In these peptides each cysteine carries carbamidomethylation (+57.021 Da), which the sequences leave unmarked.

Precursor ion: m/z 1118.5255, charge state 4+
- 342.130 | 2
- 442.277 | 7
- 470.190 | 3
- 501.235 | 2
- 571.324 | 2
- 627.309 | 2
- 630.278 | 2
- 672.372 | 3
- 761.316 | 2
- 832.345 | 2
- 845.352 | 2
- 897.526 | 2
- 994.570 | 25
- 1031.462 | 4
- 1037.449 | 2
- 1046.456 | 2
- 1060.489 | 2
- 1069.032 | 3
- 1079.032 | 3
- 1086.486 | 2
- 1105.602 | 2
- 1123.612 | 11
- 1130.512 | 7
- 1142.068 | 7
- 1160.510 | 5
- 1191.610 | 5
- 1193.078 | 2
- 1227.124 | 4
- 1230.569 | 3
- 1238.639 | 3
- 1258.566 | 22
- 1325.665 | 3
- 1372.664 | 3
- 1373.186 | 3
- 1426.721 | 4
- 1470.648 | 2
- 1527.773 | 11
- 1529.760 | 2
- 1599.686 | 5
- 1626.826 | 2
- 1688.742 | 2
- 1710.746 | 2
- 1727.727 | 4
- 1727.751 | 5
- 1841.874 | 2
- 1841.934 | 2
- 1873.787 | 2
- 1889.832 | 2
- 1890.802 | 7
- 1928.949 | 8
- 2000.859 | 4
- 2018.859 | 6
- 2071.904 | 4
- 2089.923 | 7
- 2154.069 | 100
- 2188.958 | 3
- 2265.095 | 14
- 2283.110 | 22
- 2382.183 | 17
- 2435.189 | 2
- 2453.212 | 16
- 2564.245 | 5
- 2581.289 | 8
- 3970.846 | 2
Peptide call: ATAEQESEQRQPDEQYQAVEPQSSQVTTSDEPPKTEPAVR - almost certain
Modified residues: none; Chemical formula: C185H292N54O75; Calculated mass: 4470.0695 Da; Error: +0.8 ppm; Intensity explained: 92%; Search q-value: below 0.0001; Source protein: non-specific serine/threonine protein kinase (SMACR_01810, A0A8S9A754); Measured neutral mass: 4470.073 Da
Peaks accounted for:
ion	m/z
y20	2154.069
y9	994.570
y21	2283.110
b11	1258.566
y22	2382.183
y23	2453.212
y21-18	2265.095
y10	1123.612
y14	1527.773
y18	1928.949
y24	2581.289
b10	1130.512
y4	442.277
b18	2089.923
b16	1890.802
y21^2	1142.068
b17	2018.859
b14	1599.686
y24-17	2564.245
y22^2	1191.610
b15	1727.751
y13	1426.721
b18-18	2071.904
y23^2	1227.124
b17-18	2000.859
b19	2188.958
y11	1238.639
a11	1230.569
y25^2	1372.664
y12	1325.665
internal QPDE	470.190
y6	672.372
y20-17^2	1069.032
b19-17^2	1086.486
b6	630.278
b13	1470.648
internal PDEQYQ	761.316
y35	3970.846
y8	897.526
y15	1626.826
internal PQSSQV	627.309
b15-17	1710.746
y17	1841.934
b16-17	1873.787
b5	501.235
y5	571.324
y23-18	2435.189
y10-18	1105.602
internal PDE	342.130

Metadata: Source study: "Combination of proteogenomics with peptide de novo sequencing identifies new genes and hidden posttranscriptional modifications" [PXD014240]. Sample: Sordaria macrospora. Sample conditions: strain: R19027 (wild type); genotype: wild type; genome: PRJNA391581; material: mycelium; time: 7 days; medium: BMM liquid medium; method: trypsin digestion, pH 8. The digestion used trypsin.